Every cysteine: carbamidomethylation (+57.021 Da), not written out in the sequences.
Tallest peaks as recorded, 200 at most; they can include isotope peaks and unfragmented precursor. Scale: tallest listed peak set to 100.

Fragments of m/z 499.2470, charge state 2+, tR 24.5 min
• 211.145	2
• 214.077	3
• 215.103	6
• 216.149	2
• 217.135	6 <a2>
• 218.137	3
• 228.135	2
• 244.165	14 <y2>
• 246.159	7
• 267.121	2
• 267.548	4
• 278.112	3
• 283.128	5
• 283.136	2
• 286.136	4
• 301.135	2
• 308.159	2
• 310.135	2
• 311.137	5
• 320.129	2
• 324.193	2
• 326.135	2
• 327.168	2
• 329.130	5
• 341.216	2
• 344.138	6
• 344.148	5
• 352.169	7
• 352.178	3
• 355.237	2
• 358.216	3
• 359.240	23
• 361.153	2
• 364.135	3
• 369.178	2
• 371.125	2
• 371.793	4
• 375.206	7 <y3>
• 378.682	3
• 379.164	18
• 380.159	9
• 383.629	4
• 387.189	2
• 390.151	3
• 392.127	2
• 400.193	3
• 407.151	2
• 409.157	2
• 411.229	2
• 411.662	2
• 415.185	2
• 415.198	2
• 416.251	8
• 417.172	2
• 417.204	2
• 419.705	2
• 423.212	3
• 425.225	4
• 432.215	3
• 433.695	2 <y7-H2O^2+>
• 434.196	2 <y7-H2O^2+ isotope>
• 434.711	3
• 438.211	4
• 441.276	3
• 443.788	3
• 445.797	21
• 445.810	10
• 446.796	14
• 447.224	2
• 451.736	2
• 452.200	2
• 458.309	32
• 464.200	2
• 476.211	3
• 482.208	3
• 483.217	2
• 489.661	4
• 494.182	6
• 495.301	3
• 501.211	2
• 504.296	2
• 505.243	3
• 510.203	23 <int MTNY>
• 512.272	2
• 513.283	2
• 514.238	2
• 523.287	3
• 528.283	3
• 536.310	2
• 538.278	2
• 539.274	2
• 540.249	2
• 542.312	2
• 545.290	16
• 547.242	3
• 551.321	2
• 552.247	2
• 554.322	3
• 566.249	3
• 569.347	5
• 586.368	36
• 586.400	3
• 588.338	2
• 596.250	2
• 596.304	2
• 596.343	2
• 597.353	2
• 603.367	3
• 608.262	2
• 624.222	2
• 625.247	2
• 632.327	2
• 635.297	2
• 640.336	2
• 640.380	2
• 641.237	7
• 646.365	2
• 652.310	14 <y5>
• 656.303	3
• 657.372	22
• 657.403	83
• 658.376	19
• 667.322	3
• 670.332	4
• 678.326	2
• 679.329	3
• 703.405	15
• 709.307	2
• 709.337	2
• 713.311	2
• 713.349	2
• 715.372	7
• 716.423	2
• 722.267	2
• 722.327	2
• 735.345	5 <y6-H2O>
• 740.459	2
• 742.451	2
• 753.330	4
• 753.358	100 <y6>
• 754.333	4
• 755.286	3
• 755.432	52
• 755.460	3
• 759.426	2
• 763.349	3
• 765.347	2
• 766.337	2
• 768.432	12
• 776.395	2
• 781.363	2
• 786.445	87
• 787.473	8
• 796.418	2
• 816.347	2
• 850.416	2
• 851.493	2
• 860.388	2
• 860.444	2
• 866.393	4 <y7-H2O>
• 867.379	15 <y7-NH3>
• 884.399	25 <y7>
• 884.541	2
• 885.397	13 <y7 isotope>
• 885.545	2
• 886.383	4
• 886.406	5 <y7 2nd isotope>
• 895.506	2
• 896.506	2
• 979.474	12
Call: IMTNYMPK (confidence 99%)
PTMs: none
Calculated mass: 996.4773 Da
Share of listed intensity explained: 21%
Bond coverage: 5 of 7
Protein: Glutamate--cysteine ligase (BruAb2_0469, Q578P3)
Position in protein: 159-166
Protein's organism: Brucella abortus
Residues the ladder does not order: N4-Y5, P7-K8
Likely interfering peptide: ELPIETAPK (2+), giving y4 416.251, y5 545.290, y6 658.376, y7 755.432

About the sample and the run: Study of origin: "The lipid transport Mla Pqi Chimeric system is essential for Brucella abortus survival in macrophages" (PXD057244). This one is from Brucella abortus. Recorded for this sample: material: cell lysate; extract: Strep-tag affinity pull-down of MpcA (MagStrep XT beads). Digestion was done with trypsin. These spectra were measured on timsTOF Pro.